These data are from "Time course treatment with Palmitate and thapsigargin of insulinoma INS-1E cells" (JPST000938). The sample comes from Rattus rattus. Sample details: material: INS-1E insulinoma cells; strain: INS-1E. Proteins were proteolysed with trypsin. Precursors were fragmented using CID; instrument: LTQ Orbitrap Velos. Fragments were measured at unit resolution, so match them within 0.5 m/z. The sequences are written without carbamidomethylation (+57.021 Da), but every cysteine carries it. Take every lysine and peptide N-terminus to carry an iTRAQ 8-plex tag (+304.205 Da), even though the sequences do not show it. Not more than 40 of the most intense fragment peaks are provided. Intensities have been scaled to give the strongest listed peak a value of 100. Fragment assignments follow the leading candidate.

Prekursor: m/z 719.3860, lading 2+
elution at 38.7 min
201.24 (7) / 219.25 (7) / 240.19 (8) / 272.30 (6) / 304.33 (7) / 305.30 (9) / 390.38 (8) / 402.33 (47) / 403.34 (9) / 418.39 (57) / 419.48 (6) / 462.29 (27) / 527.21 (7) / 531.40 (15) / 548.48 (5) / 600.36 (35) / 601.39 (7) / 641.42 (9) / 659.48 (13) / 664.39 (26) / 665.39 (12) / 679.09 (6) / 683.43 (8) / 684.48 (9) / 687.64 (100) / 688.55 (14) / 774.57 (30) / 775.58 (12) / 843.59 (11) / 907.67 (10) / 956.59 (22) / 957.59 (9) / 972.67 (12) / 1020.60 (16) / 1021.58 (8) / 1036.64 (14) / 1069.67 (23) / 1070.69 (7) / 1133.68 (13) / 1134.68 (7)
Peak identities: b1 418.39; y3 402.33; b4 774.57; y5 664.39; y8 1020.60; b2 531.40; b6 1036.64; b3 659.48; y5 isotope 665.39; b4 isotope 775.58; y7 907.67; b3-H2O 641.42; y3 isotope 403.34; y8 isotope 1021.58; a1 390.38; b1 isotope 419.48; y2-NH3 272.30
Sequence: LLQDM[+15.9949]DINR
Match confidence: almost certain
PTMs: oxidation on M5 | Formula: C53[13C]7H104N17[15N]O20S | Theoretical neutral mass: 1436.7600 Da | Residues whose order the peaks leave open: M5-D6, I7-R9